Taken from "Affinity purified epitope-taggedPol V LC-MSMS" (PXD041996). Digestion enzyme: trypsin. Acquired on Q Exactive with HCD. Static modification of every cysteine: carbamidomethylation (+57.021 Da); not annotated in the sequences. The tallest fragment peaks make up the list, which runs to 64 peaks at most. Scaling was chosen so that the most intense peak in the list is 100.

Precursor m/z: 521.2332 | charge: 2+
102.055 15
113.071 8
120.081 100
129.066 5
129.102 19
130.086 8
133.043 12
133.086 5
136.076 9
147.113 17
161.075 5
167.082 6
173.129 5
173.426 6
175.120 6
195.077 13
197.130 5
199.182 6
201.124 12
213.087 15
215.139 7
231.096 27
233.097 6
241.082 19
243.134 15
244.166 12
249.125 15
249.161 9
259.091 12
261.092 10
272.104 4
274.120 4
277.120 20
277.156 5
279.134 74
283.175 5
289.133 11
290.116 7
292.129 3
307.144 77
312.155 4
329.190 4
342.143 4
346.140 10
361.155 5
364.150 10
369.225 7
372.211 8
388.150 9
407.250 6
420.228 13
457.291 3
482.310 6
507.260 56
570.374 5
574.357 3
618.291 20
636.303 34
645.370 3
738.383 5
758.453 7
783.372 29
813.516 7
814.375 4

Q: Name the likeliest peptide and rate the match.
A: EEFESICK (99%)

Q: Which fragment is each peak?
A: 120.081: F immonium, 307.144: y2+, 507.260: y4+, 636.303: y5+, 783.372: y6+, 231.096: a2+, 277.120: internal EF, 618.291: y5-H2O+, 241.082: b2-H2O+, 129.102: y1-H2O+, 147.113: y1+, 249.125: internal EF-CO, 102.055: a1+, 420.228: y3+, 259.091: b2+, 201.124: internal SI, 133.043: C(cam) immonium, 289.133: y2-H2O+, 364.150: internal FES, 346.140: internal FES-H2O, 388.150: b3-H2O+, 130.086: y1-NH3+, 290.116: y2-NH3+, 361.155: internal SIC, 173.129: internal SI-CO, 274.120: internal IC